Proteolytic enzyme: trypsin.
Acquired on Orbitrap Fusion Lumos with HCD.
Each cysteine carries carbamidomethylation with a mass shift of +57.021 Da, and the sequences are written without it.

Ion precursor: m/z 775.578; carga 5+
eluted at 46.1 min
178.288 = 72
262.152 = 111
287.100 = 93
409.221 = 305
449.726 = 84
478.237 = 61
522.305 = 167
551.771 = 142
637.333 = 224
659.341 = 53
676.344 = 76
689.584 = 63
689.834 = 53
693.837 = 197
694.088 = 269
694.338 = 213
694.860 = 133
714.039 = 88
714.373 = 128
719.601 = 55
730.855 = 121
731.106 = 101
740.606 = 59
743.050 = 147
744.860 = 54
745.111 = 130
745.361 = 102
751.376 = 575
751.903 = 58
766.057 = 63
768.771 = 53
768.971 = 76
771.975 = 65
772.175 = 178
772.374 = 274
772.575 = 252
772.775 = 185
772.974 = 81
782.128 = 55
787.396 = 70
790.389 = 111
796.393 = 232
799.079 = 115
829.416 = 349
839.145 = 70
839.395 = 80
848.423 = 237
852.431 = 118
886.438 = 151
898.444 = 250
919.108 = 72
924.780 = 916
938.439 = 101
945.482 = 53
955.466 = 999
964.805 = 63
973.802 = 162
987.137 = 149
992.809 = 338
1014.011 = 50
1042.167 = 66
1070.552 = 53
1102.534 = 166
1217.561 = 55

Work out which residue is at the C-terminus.
Arginine, R.

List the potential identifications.
YRENRPGYPAIAISDVSHISCVGNDFGFNDIFSR
Estimated confidence: 99%

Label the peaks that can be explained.
262.152: y2, 409.221: y3, 522.305: y4, 637.333: y5, 751.376: y6, 898.444: y7, 449.726: y7^2, 955.466: y8, 478.237: y8^2, 1102.534: y9, 551.771: y9^2, 1217.561: y10, 659.341: b11^2, 694.860: b12^2, 852.431: b15^2, 945.482: b17^2, 1014.011: b18^2, 676.344: b18^3, 1070.552: b19^2, 714.039: b19^3, 743.050: b20^3, 796.393: b21^3, 829.416: b22^3, 848.423: b23^3, 886.438: b24^3, 924.780: b25^3, 973.802: b26^3, 992.809: b27^3, 938.439: y8-NH3, 771.975: p-H2O^5, 772.175: p-NH3^5, 287.100: internal GND, 714.373: b19^3 isotope, 772.374: p-NH3^5 isotope, 772.575: p-NH3^5 2nd isotope, 772.775: p-NH3^5 3rd isotope

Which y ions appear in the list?
y2, y3, y4, y5, y6, y7, y8, y9 and y10.